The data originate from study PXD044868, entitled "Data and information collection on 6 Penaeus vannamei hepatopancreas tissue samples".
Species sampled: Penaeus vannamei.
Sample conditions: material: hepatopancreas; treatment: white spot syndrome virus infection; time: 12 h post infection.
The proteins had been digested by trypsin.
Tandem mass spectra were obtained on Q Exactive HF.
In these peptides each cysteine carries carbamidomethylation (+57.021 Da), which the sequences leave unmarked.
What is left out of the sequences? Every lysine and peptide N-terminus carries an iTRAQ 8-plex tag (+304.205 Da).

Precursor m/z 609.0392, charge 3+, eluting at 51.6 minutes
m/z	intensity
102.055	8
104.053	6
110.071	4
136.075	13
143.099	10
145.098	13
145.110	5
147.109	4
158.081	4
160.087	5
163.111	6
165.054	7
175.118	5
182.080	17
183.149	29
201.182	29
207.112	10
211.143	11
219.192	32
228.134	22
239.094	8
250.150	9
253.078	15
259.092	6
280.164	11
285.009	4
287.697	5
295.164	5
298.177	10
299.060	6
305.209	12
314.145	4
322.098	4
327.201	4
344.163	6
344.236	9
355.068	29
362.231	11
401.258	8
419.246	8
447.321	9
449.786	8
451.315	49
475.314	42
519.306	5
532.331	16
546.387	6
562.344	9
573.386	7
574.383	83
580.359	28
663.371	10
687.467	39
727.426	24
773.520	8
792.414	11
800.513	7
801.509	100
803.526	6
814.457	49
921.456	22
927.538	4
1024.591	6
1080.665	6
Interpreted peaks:
102.055,immonium E
183.149,internal-PL-CO
211.143,internal-PL
228.134,internal-LN
305.209,intact tag
327.201,internal-VLN
362.231,b1
447.321,a2
451.315,y1
475.314,b2
546.387,a3
562.344,y2-H2O
574.383,b3
580.359,y2
687.467,b4
727.426,y3
801.509,b5
814.457,y4
927.538,y5
1024.591,y6
1080.665,b8-H2O
Proposed peptide: GLVLNPLSFEK
Confidence in the match: very high, 99%
Next best: none close
Modified residues: only the fixed ones
Calculated monoisotopic mass: 1824.0970 Da
Error: -0.7 ppm
Matched intensity: 57%
Species: Penaeus vannamei
Observed mass: 1824.096 Da